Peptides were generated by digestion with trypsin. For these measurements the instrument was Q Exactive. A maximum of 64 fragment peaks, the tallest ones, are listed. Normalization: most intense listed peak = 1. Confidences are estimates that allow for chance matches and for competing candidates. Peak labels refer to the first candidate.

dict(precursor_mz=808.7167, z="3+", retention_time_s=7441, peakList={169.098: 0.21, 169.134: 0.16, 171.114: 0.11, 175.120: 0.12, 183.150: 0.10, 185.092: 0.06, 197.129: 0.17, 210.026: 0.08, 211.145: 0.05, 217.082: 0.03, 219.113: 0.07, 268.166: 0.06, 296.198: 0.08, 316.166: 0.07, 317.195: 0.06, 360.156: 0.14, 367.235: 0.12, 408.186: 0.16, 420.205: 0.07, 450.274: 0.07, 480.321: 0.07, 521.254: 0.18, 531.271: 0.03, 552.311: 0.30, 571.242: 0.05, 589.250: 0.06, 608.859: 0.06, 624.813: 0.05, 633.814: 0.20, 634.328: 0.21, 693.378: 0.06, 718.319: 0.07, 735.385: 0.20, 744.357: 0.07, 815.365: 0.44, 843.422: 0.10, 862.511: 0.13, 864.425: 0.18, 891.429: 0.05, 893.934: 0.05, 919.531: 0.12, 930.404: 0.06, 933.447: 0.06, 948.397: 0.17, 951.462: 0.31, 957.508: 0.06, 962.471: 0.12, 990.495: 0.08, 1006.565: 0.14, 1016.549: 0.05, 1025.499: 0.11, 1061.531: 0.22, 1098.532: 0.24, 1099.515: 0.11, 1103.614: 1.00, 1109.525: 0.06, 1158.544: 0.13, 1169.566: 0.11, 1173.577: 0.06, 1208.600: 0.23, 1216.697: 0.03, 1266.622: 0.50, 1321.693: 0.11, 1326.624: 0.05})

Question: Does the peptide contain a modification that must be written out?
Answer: No, none to report.

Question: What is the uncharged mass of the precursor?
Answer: The value is 2423.128 Da, the product of (m/z − 1.00728) and 3.

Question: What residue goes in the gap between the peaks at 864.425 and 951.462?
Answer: Spacing 87.037 -> serine (S), residue mass 87.032.

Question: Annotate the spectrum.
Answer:
m/z 175.120: y1 +R
m/z 420.205: y3 +NM
m/z 521.254: y4 +T
m/z 735.385: y6 +TI
m/z 864.425: y7 +E
m/z 951.462: y8 +S
m/z 1098.532: y9 +F
m/z 1169.566: y10 +A
m/z 1266.622: y11 +P
m/z 633.814: y11++
m/z 171.114: b2 +VA
m/z 589.250: b6
m/z 948.397: b9 +PFD
m/z 1158.544: b11 +PL
m/z 1326.624: b13 +PA
m/z 933.447: y8-H2O
m/z 624.813: y11-H2O++
m/z 571.242: b6-H2O
m/z 815.365: b8-H2O
m/z 316.166: internal PAF
m/z 360.156: internal PFD

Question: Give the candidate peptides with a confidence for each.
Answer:
  VASEDSPFDPLPAFSETITNMR	0.99

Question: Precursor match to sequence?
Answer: With a calculated m/z of 808.7178, the error comes to -1.3 ppm.

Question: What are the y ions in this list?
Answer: y1, y3, y4, y6, y7, y8, y9, y10 and y11.